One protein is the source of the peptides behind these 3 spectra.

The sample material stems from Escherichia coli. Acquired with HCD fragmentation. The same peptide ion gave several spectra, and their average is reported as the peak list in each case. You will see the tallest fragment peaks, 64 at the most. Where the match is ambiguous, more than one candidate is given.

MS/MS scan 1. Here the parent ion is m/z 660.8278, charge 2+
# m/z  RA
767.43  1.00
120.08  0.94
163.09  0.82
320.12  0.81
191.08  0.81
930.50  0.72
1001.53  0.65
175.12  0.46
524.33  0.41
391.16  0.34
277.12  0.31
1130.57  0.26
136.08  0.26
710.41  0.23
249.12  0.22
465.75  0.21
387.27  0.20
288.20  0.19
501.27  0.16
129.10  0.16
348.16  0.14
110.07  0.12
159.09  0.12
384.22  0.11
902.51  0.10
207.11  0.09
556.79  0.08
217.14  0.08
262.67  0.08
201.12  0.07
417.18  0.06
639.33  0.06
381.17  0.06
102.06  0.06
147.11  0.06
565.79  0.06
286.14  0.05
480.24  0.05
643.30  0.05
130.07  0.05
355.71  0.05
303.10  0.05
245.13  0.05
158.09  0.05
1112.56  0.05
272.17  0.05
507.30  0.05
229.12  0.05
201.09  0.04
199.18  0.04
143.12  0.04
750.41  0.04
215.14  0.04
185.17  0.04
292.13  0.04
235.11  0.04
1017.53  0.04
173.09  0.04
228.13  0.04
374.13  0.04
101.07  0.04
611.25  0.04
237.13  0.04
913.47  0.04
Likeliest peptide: [Carbamyl]-FEAYGWHVIR
Reliability: 99%
What each peak is: imm(E) = 102.06, imm(H) = 110.07, imm(F) = 120.08, imm(Y) = 136.08, y1-NH3 = 158.09, imm(W) = 159.09, a1 = 163.09, int EA-CO = 173.09, y1 = 175.12, b1 = 191.08, int EA = 201.09, int AY-CO = 207.11, int AY = 235.11, int HV = 237.13, y2 = 288.20, a2 = 292.13, b2 = 320.12, y5++ = 355.71, int GWH = 381.17, y6++ = 384.22, y3 = 387.27, b3 = 391.16, y7++ = 465.75, int GWHV = 480.24, y8++ = 501.27, y4-NH3 = 507.30, y4 = 524.33, y9-H2O++ = 556.79, y9++ = 565.79, b5 = 611.25, y5 = 710.41, y6-NH3 = 750.41, y6 = 767.43, y7-NH3 = 913.47, y7 = 930.50, y8 = 1001.53, y9-H2O = 1112.56, y9 = 1130.57

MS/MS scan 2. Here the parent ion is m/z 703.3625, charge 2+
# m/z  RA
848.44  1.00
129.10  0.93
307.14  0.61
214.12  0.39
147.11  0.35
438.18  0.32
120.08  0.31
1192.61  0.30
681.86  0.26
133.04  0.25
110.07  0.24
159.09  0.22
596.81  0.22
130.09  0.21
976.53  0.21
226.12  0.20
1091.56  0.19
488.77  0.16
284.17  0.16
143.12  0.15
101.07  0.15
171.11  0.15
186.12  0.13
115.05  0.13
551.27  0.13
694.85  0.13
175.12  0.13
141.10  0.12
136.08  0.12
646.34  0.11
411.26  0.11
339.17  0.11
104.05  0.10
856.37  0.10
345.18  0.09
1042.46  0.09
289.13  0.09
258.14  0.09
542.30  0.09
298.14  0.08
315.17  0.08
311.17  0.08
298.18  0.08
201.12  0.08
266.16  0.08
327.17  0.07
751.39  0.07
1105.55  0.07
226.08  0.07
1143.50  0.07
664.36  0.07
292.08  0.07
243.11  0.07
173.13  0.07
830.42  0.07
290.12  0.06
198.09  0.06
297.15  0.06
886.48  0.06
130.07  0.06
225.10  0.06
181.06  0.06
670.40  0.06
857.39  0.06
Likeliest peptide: [Carbamyl]-AVTDKPSLLMC[Carbamidomethyl]K
Reliability: 99%
What each peak is: imm(M) = 104.05, b1 = 115.05, y1-H2O = 129.10, y1-NH3 = 130.09, imm(C(cam)) = 133.04, y1 = 147.11, int VT-CO = 173.13, a2 = 186.12, int VT = 201.12, b2 = 214.12, y2-H2O = 289.13, y2-NH3 = 290.12, int MC[Carbamidomethyl] = 292.08, b3-H2O = 297.15, int PSL = 298.18, y2 = 307.14, b3 = 315.17, int TDK-H2O = 327.17, int TDK = 345.18, int PSLL = 411.26, y3 = 438.18, y8++ = 488.77, int PSLLM = 542.30, y4 = 551.27, y10++ = 596.81, y11++ = 646.34, p-NH3++ = 694.85, y6 = 751.39, y7-H2O = 830.42, y7 = 848.44, y8 = 976.53, y9 = 1091.56, y10 = 1192.61

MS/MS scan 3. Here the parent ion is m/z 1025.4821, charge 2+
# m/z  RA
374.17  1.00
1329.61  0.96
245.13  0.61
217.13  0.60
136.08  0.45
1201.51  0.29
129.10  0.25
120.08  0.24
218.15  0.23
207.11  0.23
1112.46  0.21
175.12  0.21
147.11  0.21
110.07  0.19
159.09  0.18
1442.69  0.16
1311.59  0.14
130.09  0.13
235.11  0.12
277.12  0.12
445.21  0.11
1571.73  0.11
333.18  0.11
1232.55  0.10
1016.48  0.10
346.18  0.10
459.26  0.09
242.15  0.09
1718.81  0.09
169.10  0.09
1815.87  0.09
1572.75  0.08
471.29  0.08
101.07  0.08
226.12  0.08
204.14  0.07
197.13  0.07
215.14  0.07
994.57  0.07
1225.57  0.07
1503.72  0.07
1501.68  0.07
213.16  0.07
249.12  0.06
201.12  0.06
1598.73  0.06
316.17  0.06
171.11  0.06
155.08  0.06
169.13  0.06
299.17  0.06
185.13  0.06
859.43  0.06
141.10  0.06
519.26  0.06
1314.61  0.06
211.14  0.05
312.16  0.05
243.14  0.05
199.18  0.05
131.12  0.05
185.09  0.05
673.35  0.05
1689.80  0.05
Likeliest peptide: YAPFEIPSEIYAQWDAK, carrying a sodium ion in place of a proton (+21.982 Da) at an undetermined site
Reliability: 99%
What each peak is: imm(Q) = 101.07, imm(F) = 120.08, y1-H2O = 129.10, y1-NH3 = 130.09, imm(Y) = 136.08, y1 = 147.11, imm(W) = 159.09, y2-NH3 = 201.12, a2 = 207.11, y2 = 218.15, b2 = 235.11, int APF = 316.17, y3 = 333.18, int PFE = 374.17, int APFE = 445.21, y4 = 519.26, p-H2O++ = 1016.48, y10 = 1232.55, y11-H2O = 1311.59, b11-H2O = 1314.61, y11 = 1329.61, y12 = 1442.69, y13 = 1571.73, y13 isotope = 1572.75, y14 = 1718.81, y15 = 1815.87

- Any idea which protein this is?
  Transketolase 1 (tktA, P27302).

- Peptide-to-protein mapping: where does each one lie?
  FEAYGWHVIR (205-214), AVTDKPSLLMCK (233-244), YAPFEIPSEIYAQWDAK (281-297).

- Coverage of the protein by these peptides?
  39 of 663 amino acid residues (6%).